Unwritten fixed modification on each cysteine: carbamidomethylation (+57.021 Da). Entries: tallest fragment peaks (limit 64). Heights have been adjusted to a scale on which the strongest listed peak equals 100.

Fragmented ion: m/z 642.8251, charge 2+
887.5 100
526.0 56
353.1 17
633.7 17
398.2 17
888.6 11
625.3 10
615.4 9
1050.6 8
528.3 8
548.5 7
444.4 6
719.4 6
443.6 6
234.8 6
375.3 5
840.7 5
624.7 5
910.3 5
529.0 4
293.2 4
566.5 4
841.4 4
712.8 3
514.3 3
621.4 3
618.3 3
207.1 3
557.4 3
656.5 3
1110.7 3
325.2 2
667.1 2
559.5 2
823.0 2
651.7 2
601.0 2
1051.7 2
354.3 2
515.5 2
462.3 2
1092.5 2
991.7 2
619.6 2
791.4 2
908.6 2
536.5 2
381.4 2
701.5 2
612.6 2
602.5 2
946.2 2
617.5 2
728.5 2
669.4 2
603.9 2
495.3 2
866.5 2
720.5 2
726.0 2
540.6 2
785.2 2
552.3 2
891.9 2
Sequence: YAYPACAITVR, 99%
Molecular formula: C58H89N15O16S | Monoisotopic mass: 1283.6332 Da | Error: +1.9 ppm | Share of listed intensity explained: 59% | Backbone bonds with an ion: 6 of 10 | Precursor neutral mass: 1283.636 Da | Residues whose order the peaks leave open: Y1-A2, P4-A5, A7-I8, T9-V10
What each peak is:
| m/z | ion |
|---|---|
| 887.5 | y8 |
| 526.0 | y9^2 |
| 633.7 | p-H2O^2 |
| 398.2 | b3 |
| 888.6 | y8 M+1 |
| 1050.6 | y9 |
| 444.4 | y8^2 |
| 719.4 | y6 |
| 375.3 | y3 |
| 207.1 | a2 |
| 1110.7 | b10 |
| 559.5 | y5 |
| 1051.7 | y9 M+1 |
| 1092.5 | b10-H2O |
| 720.5 | y6 M+1 |

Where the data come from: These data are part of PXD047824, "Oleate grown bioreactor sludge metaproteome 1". Digest: trypsin. The method of fragmentation was CID. Low-resolution MS/MS; allow 0.5 m/z on fragment masses.